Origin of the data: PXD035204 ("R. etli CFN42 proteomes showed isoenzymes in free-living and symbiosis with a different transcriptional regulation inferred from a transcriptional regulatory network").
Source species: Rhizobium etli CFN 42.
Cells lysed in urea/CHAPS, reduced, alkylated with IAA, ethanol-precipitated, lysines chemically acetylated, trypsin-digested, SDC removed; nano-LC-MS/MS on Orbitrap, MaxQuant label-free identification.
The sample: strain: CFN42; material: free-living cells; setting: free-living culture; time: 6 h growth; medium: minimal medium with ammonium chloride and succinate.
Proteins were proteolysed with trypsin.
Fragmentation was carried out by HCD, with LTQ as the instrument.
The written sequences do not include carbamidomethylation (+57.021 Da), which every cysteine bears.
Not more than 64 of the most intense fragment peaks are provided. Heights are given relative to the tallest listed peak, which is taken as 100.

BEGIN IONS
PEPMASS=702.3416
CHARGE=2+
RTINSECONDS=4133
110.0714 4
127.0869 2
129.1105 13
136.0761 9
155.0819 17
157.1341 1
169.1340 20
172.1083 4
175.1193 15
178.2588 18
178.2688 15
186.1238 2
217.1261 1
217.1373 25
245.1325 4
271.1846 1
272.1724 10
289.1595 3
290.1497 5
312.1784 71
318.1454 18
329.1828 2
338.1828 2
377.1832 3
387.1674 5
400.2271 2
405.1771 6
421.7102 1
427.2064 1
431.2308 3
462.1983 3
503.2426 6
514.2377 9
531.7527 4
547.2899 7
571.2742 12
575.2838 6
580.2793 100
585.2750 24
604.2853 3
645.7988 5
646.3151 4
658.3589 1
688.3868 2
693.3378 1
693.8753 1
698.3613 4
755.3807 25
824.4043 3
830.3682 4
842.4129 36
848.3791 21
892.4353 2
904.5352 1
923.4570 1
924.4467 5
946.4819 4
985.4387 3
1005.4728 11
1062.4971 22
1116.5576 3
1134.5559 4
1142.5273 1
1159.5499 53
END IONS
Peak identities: y1 +R = 175.1193, y2 +H = 312.1784, y3 +D = 427.2064, y4 +S = 514.2377, y5 +A = 585.2750, y6 +I = 698.3613, y7 +G = 755.3807, y8 +S = 842.4129, y8^2 = 421.7102, y9 +Y = 1005.4728, y9^2 = 503.2426, y10 +G = 1062.4971, y10^2 = 531.7527, y11 +P = 1159.5499, y11^2 = 580.2793, y12^2 +M = 645.7988, b2 +LM = 245.1325, y8-H2O = 824.4043, y11-NH3 = 1142.5273, y11-H2O^2 = 571.2742, a2 = 217.1373, precursor-H2O^2 = 693.3378, internal PG-CO = 127.0869, internal PG = 155.0819, internal PGY = 318.1454, internal SGIA = 329.1828, internal PGYS = 405.1771, internal PGYSG = 462.1983, internal PGYSGI = 575.2838, immonium H = 110.0714, immonium Y = 136.0761
Plausible peptides:
  LMPGYSGIASDHR	confident
Mods: none | Elemental formula: C60H94N18O19S | Theoretical neutral mass: 1402.6663 Da | Precursor error: +1.6 ppm | Bond coverage: 12 of 12 | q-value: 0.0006 | Protein: Probable transcriptional regulator protein, LacI family (RHE_CH00611, Q2KCK9) | Location: 146-158 | Taxon: Rhizobium etli | Order not shown by the fragments: none